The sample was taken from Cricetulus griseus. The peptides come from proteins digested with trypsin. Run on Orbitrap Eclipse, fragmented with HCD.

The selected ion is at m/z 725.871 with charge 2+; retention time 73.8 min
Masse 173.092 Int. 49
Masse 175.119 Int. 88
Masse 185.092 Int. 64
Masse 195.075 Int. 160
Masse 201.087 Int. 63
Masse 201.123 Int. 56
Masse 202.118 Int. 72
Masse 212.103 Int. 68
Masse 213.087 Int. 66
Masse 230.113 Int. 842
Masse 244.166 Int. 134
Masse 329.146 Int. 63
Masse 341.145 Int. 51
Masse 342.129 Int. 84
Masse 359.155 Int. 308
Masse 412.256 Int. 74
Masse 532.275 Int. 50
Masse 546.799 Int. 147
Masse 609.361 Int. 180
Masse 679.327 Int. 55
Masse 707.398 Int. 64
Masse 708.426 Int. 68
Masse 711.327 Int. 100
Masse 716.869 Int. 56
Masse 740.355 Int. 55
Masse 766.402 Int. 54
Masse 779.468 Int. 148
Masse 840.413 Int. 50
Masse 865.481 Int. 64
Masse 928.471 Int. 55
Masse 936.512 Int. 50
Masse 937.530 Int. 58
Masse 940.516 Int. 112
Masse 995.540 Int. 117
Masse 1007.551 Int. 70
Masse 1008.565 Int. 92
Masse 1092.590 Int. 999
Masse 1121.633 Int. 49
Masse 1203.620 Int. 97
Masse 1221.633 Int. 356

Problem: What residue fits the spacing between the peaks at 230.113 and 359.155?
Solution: The spacing of 129.042 matches glutamate (E), whose residue mass is 129.043.

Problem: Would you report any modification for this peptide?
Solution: The answer is no.

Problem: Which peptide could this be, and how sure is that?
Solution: {"TQEPSEAVTFTLK": "99%"}

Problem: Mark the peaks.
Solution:
mz,ion
1092.590,y10
230.113,b2
1221.633,y11
359.155,b3
609.361,y5
779.468,y7
546.799,y10²⁺
995.540,y9
1203.620,y11-H2O
342.129,b3-NH3
202.118,a2
708.426,y6
212.103,b2-H2O
213.087,b2-NH3
185.092,internal PS
201.087,internal EA
201.123,internal VT
716.869,p-H2O²⁺
341.145,b3-H2O
173.092,internal EA-CO

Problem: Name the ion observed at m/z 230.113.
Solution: At m/z 230.113: b2, corresponding to the first 2 residues (TQ), charge 1+.